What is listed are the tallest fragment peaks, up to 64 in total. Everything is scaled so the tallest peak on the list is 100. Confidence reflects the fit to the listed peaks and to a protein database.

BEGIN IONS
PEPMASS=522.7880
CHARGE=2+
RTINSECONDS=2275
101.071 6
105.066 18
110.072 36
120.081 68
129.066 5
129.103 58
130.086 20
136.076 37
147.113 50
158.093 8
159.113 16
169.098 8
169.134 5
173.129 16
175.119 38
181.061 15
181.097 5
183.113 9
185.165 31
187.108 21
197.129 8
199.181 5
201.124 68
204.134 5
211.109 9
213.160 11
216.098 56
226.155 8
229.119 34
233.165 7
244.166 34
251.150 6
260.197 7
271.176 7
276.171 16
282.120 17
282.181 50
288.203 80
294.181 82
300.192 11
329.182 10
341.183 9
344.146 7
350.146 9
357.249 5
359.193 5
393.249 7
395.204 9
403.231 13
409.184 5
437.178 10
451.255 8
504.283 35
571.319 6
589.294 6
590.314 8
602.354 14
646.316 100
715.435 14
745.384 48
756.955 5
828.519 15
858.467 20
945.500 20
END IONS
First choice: VSLVGADDLR, probability 0.99
Modifications: none | Precursor error: +0.3 ppm | Explained intensity: 33% | Backbone bonds with an ion: 8 of 9 | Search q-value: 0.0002 | From protein: Protein scribble homolog (SCRIB, Q14160) | Protein's organism: Homo sapiens | Residues whose order the peaks leave open: A6-D7
Peak identities:
y1-NH3	158.093
a2	159.113
b2-H2O	169.098
y1	175.119
b2	187.108
y2-NH3	271.176
b3-H2O	282.181
y2	288.203
b3	300.192
internal DDL	344.146
y3	403.231
y5	589.294
y6	646.316
y7	745.384
y8	858.467
y9	945.500

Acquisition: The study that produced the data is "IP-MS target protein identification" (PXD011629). Antibody cross-linked to CNBr-activated Sepharose 4B, pull-down from membrane or nuclear extracts; target band excised from Coomassie-stained SDS-PAGE, in-gel digested; LC-MS/MS on Q Exactive or LTQ Orbitrap Velos. Recorded for this sample: material: SDS-PAGE gel band of immunoprecipitate; treatment: immunoprecipitation with monoclonal antibody; extract: antibody pull-down, in-gel digest. The enzyme used for digestion was trypsin. The fragmentation method was HCD.